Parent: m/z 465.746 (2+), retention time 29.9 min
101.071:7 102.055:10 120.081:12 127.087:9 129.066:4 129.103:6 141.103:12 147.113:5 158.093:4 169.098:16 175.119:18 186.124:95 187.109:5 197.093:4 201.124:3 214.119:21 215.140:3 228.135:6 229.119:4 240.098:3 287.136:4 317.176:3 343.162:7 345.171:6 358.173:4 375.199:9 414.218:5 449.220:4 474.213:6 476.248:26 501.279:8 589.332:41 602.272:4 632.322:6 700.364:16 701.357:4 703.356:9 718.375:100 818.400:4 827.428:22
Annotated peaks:
m/z 175.119: y1 +R
m/z 501.279: y5
m/z 632.322: y6 +M
m/z 703.356: y7 +A
m/z 228.135: b2 +LN
m/z 158.093: y1-NH3
Best candidate: LNAMTAGPR
How sure: very likely
Lower-ranked matches: none in contention
Elemental formula: C38H67N13O12S
Backbone bonds with an ion: 4 of 8
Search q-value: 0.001
Taxon: Danio rerio
Stretches of unproven order: L1-N2, T5-P8

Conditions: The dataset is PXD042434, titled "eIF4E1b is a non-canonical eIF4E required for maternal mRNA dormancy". Material from Danio rerio was analysed. Enzymatic digestion was performed using trypsin. The spectra were recorded with HCD fragmentation.